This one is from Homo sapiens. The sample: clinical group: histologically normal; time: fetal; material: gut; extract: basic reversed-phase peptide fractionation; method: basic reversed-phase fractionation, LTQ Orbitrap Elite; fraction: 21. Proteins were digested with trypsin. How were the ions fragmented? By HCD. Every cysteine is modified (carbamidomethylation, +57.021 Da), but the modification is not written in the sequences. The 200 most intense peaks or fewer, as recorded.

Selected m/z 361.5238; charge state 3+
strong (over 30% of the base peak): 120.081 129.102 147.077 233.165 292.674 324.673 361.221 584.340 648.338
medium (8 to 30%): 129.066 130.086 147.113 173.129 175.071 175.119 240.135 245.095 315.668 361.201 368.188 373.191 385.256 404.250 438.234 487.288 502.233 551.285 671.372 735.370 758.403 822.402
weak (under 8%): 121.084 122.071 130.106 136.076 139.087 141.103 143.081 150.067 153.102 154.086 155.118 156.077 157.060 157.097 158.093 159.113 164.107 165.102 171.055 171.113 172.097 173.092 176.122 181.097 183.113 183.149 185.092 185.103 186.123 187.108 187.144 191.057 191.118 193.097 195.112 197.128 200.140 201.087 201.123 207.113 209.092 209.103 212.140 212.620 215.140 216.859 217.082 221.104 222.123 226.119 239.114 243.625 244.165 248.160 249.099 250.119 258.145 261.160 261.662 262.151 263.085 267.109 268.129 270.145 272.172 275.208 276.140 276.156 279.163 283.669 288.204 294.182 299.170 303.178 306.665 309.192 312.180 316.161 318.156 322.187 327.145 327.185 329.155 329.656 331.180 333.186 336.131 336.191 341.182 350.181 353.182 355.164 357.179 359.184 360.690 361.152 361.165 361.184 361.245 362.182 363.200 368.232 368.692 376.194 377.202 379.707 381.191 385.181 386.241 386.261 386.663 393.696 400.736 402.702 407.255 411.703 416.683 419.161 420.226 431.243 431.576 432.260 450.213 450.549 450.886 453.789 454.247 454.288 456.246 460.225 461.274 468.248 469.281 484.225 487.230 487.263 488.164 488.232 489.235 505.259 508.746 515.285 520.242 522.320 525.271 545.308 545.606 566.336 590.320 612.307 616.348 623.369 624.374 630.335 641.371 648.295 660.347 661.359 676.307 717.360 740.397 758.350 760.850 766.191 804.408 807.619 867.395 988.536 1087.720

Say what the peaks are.
imm(F): 120.08
imm(F) M+1: 121.08
y_1-H2O: 129.10
y_1-NH3: 130.09
y_1-H2O M+1: 130.11
internal-SS-CO: 147.08
y_1: 147.11
internal-SS-H2O: 157.06
internal-SP-CO: 157.10
internal-IS-CO: 173.13
internal-SS: 175.07
internal-IS-H2O: 183.11
internal-SP: 185.09
internal-IS: 201.12
a_2: 233.17
internal-PM(+15.99): 245.10
y_2-H2O: 258.15
b_2: 261.16
y_2: 276.16
y_5-CH4SO²⁺: 292.67
y_5-H2O²⁺: 315.67
y_5-NH3²⁺: 316.16
y_5²⁺: 324.67
y_6-CH4SO²⁺: 336.19
y_6-H2O²⁺: 359.18
y_6²⁺: 368.19
y_6²⁺ M+1: 368.69
internal-PM(+15.99)K: 373.19
y_7-CH4SO²⁺: 379.71
y_3-H2O: 386.24
y_7-H2O²⁺: 402.70
y_3: 404.25
y_7²⁺: 411.70
internal-SSPM(+15.99): 419.16
internal-SPM(+15.99)K: 460.23
y_8²⁺: 468.25
y_4-CH4SO: 487.29
internal-PM(+15.99)KE: 502.23
y_4: 551.29
y_5-CH4SO: 584.34
y_5: 648.34
y_6-CH4SO: 671.37
y_6-H2O: 717.36
y_6: 735.37
y_7-CH4SO: 758.40
y_7: 822.40

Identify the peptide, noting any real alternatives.
FISSPM(+15.99)KEK
Match confidence: confident

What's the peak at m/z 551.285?
The peak at m/z 551.285 belongs to y_4, i.e. the last 4 residues (MKEK), charge 1+.